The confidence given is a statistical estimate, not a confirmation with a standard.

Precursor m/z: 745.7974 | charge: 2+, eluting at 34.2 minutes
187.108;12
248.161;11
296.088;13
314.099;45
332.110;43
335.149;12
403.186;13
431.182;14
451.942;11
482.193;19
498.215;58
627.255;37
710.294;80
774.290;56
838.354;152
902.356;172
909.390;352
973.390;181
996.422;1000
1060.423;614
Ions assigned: 187.108 (internal VS) | 314.099 (b3-H2O) | 332.110 (b3) | 335.149 (y2) | 403.186 (a4) | 431.182 (b4) | 498.215 (y3) | 627.255 (y4) | 710.294 (y5-CH4SO) | 774.290 (y5) | 838.354 (y6-CH4SO) | 902.356 (y6) | 909.390 (y7-CH4SO) | 973.390 (y7) | 996.422 (y8-CH4SO) | 1060.423 (y8)
Leading candidate: ESDVSAQM(ox)EYC(cam)R
Estimated probability: 0.99
Also possible: none
Precursor mass error: -0.7 ppm
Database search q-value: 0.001
From protein: Fibrinogen beta chain (FGB, P02675)
Organism: Homo sapiens
Termini: one end was not made by the enzyme
Residues the ladder does not order: E1-D3, C11-R12

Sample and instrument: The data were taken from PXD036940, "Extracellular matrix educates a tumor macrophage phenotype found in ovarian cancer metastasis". The sample material stems from Homo sapiens. Decellularized tissue sections; ECM enriched, solubilized in 8 M urea, reduced, alkylated, Lys-C and trypsin digested; label-free nanoUPLC-MS/MS (Orbitrap), Mascot search. Sample details: clinical group: ovarian cancer metastasis; extract: ECM enrichment, urea solubilization, trypsin digest. Protein cleavage by trypsin. Mass spectrometer used: Q Exactive.